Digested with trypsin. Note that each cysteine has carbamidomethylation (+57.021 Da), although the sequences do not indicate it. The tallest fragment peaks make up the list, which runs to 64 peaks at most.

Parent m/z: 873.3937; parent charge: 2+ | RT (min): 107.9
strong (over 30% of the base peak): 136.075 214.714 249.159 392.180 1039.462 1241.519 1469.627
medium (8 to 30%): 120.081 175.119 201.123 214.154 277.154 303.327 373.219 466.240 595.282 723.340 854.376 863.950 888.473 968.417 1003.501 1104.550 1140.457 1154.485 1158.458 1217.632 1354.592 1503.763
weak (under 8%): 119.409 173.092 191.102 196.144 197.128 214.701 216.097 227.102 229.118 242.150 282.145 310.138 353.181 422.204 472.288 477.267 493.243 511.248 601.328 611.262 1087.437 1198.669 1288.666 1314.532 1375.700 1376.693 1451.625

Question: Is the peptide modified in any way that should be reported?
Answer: No, none.

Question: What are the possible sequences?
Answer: YLDISDANMQEGSFR - secure

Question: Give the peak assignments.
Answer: 120.081 imm F, 136.075 imm Y, 175.119 y_1, 201.123 internal IS, 229.118 internal LD, 249.159 a_2, 277.154 b_2, 392.180 b_3, 466.240 y_4, 595.282 y_5, 723.340 y_6, 854.376 y_7, 968.417 y_8, 1039.462 y_9, 1154.485 y_10, 1241.519 y_11, 1354.592 y_12, 1451.625 y_13-18, 1469.627 y_13

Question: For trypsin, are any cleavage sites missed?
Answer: Missed sites: 0.